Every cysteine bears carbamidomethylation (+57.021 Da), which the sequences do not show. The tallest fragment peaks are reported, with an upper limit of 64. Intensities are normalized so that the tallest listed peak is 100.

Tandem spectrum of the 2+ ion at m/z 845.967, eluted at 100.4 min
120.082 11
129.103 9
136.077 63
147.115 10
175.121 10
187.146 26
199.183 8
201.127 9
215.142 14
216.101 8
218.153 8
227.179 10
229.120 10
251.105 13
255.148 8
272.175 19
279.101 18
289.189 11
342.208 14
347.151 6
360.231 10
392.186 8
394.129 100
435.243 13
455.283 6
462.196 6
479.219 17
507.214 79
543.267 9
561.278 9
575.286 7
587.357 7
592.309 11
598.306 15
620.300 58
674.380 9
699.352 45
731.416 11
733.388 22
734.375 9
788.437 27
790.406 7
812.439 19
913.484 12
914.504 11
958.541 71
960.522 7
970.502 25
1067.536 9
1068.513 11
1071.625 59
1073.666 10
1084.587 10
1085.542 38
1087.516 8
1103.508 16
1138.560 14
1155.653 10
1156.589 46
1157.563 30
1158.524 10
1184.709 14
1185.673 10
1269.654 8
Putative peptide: DYDLIIIGGGSGGLAAAK - 0.99
Chemical formula: C75H123N19O25
Calculated monoisotopic mass: 1689.8938 Da
Matched intensity: 56%
Cleavages seen: 13 of 17
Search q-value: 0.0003
Protein: Thioredoxin reductase 1, cytoplasmic (TXNRD1, Q16881)
Neutral mass: 1689.919 Da
Cleavage: one end was not made by the enzyme
Residues whose order the peaks leave open: D1-Y2, I7-G8, G12-L14
Peak labels: 129.103 [y1-18], 136.077 [imm. Y], 147.115 [y1], 199.183 [internal-LI-28], 201.127 [y2-17], 218.153 [y2], 227.179 [internal-LI], 229.120 [internal-DL], 251.105 [a2], 279.101 [b2], 289.189 [y3], 342.208 [internal-DLI], 360.231 [y4], 392.186 [internal-YDL], 394.129 [b3], 479.219 [a4], 507.214 [b4], 587.357 [y7], 620.300 [b5], 674.380 [y8], 731.416 [y9], 733.388 [b6], 788.437 [y10], 958.541 [y12], 960.522 [b9], 1071.625 [y13], 1184.709 [y14]

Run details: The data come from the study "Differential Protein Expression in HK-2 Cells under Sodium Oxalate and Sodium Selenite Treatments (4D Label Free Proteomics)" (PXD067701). The sample analysed here came from Homo sapiens. Sample conditions: strain: HK-2; material: cells; treatment: sodium oxalate. Digestion was done with trypsin. For these measurements the instrument was Q Exactive and fragmentation was done by HCD.